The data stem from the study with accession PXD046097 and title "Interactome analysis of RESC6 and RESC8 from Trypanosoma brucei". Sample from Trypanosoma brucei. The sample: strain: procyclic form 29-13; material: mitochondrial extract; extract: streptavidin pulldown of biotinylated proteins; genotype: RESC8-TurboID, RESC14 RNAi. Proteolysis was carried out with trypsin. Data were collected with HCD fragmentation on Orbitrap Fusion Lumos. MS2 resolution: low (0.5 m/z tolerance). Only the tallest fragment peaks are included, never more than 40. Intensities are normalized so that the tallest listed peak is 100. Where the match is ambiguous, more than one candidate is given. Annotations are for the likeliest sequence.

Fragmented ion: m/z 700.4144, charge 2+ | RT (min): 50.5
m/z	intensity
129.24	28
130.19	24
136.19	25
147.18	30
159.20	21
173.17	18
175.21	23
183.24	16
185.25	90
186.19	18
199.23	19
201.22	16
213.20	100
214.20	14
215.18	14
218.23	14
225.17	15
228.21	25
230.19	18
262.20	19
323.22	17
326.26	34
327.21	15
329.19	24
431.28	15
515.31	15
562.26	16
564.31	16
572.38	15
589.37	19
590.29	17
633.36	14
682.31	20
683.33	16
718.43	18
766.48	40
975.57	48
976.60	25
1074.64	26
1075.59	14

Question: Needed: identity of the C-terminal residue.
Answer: Lysine, written K.

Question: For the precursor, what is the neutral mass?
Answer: Applying (m/z − 1.00728) × 2 yields 1398.814 Da.

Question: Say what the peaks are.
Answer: y1 +K = 147.18, y2 +A = 218.23, y4 +NV = 431.28, y6 +SA = 589.37, y7 +E = 718.43, y10 +GSL = 975.57, y11 +V = 1074.64, b2 +VL = 213.20, b3 +I = 326.26, y1-H2O = 129.24, y2-NH3 = 201.22, y6-NH3 = 572.38, a2 = 185.25, y10 13C = 976.60, y11 13C = 1075.59

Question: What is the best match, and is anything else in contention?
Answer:
#1 VLIVGSLESANVAK | 99%